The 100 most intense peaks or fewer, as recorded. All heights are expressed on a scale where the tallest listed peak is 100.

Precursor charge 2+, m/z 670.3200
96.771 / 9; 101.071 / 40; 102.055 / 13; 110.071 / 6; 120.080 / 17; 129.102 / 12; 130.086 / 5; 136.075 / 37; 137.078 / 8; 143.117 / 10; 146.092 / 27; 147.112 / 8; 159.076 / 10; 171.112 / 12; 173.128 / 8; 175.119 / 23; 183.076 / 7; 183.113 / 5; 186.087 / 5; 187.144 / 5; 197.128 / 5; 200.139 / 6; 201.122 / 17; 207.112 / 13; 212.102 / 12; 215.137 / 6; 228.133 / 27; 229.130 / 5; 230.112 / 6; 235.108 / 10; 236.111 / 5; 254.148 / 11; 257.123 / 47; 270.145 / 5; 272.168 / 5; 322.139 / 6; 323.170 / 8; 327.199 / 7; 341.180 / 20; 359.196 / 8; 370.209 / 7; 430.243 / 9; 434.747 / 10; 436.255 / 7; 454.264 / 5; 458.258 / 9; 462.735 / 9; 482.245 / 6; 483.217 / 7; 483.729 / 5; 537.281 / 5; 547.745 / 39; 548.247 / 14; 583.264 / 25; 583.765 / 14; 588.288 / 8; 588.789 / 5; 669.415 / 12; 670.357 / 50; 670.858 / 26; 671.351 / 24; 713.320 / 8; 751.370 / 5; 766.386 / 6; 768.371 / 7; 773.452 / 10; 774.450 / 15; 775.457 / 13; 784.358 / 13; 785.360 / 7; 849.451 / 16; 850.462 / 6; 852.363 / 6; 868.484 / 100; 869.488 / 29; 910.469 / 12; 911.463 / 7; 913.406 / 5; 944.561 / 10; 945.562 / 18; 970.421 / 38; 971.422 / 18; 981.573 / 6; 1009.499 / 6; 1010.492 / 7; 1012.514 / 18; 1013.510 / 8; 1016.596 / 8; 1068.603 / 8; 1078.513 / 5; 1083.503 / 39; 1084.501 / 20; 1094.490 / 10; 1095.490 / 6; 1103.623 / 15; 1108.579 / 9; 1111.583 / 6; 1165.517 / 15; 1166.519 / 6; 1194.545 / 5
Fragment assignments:
m/z 175.119: y1 +R
m/z 713.320: y5
m/z 784.358: y6 +A
m/z 913.406: y7 +E
m/z 970.421: y8 +G
m/z 1083.503: y9 +L
m/z 257.123: b2 +(+57.02)-AQ
m/z 370.209: b3 +L
m/z 1165.517: b10
m/z 548.247: y4-H2O
m/z 1194.545: y10-NH3
m/z 101.071: a1
m/z 229.130: a2
m/z 102.055: imm. E
m/z 120.080: imm. F
m/z 785.360: y6 M+1
m/z 971.422: y8 M+1
m/z 1084.501: y9 M+1
m/z 1166.519: b10 M+1
Top hit: (+57.02)-AQLGEAFEFDR
Estimated confidence: likely

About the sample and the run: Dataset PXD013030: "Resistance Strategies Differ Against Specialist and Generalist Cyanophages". The sample: organism: Synechococcus; treatment: cyanophage infection. The proteins were cleaved with trypsin. Data were collected with HCD fragmentation on Q Exactive.